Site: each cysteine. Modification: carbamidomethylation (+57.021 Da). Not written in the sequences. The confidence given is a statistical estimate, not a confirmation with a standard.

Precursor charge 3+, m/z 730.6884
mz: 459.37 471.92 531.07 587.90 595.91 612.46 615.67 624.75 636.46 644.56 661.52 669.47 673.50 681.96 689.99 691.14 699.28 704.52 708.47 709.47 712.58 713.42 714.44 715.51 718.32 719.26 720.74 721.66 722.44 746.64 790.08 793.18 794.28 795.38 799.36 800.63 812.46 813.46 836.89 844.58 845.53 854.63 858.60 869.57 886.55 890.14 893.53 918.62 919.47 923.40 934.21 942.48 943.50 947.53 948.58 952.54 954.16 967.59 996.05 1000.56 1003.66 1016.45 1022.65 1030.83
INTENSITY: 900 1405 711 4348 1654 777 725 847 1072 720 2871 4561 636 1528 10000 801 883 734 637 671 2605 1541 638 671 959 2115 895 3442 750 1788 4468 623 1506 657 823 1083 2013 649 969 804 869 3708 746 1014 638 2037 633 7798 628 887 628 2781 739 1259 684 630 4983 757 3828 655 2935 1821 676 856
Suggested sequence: AIVAGAESLGM[+15.9949]PSM[+15.9949]VHGMFPR (40%) / AIVAGAESLGM[+15.9949]PSMVHGM[+15.9949]FPR (30%) / AIVAGAESLGMPSM[+15.9949]VHGM[+15.9949]FPR (25%)
Observed mass: 2189.043 Da
Peak identities, taking the likeliest candidate:
- y10(2+), 587.90
- b7, 612.46
- y18(3+), 636.46
- y11(2+), 661.52
- y19(3+), 669.47
- y12(2+), 689.99
- b8, 699.28
- y13(2+), 746.64
- y14(2+), 790.08
- b9, 812.46
- b9 isotope, 813.46
- y15(2+), 854.63
- b10, 869.57
- b18(2+), 886.55
- y16(2+), 890.14
- y17(2+), 918.62
- y18(2+), 954.16
- y19(2+), 1003.66
- b11, 1016.45

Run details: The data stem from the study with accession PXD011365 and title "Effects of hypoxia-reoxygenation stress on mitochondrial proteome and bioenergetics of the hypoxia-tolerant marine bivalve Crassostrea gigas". Sample origin: Magallana gigas. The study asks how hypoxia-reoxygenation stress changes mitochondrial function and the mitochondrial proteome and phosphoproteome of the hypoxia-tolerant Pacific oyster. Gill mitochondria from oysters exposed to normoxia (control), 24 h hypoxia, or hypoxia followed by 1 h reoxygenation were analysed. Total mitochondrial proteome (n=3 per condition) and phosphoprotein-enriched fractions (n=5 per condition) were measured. Experimental condition: material: gill mitochondria; extract: phosphoprotein-enriched mitochondrial proteins. Protease used: trypsin. The fragment scans are low resolution (about ±0.5 m/z).